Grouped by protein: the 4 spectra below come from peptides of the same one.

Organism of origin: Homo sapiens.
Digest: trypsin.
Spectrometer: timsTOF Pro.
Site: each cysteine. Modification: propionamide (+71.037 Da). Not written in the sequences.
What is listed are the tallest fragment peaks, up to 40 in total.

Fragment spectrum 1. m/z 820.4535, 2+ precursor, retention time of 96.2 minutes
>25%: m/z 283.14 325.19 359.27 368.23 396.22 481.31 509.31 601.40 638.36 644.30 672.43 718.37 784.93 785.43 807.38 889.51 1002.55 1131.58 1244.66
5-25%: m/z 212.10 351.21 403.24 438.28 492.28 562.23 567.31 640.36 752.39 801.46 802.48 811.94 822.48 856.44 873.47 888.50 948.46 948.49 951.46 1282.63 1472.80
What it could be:
- APNILENSEALELVK - 0.99
Peaks accounted for: 212.10 [int. PN] | 283.14 [b3] | 325.19 [int. PNI] | 359.27 [y3] | 368.23 [a4] | 396.22 [b4] | 481.31 [a5] | 492.28 [b5-17] | 509.31 [b5] | 567.31 [int. PNILE] | 601.40 [y5] | 638.36 [b6] | 672.43 [y6] | 752.39 [b7] | 784.93 [y14(2+)] | 785.43 [y14(2+) 13C] | 801.46 [y7] | 811.94 [precursor-17(2+)] | 888.50 [y8] | 1002.55 [y9] | 1131.58 [y10] | 1244.66 [y11]

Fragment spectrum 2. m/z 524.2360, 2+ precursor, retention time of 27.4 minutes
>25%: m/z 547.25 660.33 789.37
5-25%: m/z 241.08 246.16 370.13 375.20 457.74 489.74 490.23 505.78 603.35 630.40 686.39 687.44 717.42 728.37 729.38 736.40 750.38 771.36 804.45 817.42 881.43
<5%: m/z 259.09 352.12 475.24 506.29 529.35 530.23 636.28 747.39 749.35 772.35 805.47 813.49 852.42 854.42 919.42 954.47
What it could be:
- EEELGDEAR - 0.99
Peaks accounted for: 241.08 [b2-18] | 246.16 [y2] | 259.09 [b2] | 370.13 [b3-18] | 375.20 [y3] | 490.23 [y4] | 530.23 [y5-17] | 547.25 [y5] | 660.33 [y6] | 771.36 [y7-18] | 772.35 [y7-17] | 789.37 [y7]

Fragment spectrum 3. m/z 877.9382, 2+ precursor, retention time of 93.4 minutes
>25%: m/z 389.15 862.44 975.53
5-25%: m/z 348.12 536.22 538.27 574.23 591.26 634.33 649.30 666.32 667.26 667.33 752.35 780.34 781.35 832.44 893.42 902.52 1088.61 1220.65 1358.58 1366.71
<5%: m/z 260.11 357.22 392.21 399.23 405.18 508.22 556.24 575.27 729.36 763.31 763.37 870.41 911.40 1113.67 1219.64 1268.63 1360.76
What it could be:
- MQEFMILPVGAESFR - 0.99
Peaks accounted for: 260.11 [b2] | 389.15 [b3] | 405.18 [int. QEF] | 508.22 [a4] | 536.22 [b4] | 538.27 [y4] | 649.30 [y6-17] | 666.32 [y6] | 667.26 [b5] | 752.35 [a6] | 763.31 [b6-17] | 780.34 [b6] | 781.35 [b6 13C] | 862.44 [y8] | 893.42 [b7] | 975.53 [y9] | 1088.61 [y10] | 1219.64 [y11] | 1366.71 [y12]

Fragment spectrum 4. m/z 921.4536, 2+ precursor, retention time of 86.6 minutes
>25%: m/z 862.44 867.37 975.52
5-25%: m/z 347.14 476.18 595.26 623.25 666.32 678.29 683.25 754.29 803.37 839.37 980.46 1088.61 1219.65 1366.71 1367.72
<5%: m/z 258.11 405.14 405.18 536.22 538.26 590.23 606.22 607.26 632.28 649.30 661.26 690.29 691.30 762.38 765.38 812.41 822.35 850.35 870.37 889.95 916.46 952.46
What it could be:
- AM[+15.9949]QEFMILPVGAESFR - 0.99
Peaks accounted for: 258.11 [int. QE] | 347.14 [b3] | 405.14 [int. M[+15.9949]QE] | 405.18 [int. QEF] | 476.18 [b4] | 536.22 [int. QEFM] | 538.26 [y4] | 595.26 [a5] | 606.22 [b5-17] | 623.25 [b5] | 649.30 [y6-17] | 666.32 [y6] | 690.29 [b6-64] | 754.29 [b6] | 765.38 [y7] | 803.37 [b7-64] | 812.41 [y14(2+)] | 839.37 [a7] | 850.35 [b7-17] | 862.44 [y8] | 867.37 [b7] | 916.46 [b8-64] | 952.46 [a8] | 975.52 [y9] | 980.46 [b8] | 1088.61 [y10] | 1219.65 [y11] | 1366.71 [y12] | 1367.72 [y12 13C]

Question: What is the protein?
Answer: Gamma-enolase (ENO2, P09104).

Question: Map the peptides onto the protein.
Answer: AMQEFMILPVGAESFR (164-179), MQEFMILPVGAESFR (165-179), APNILENSEALELVK (214-228), EEELGDEAR (414-422).

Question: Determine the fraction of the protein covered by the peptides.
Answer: Coverage: 40 of 434 residues, 9%.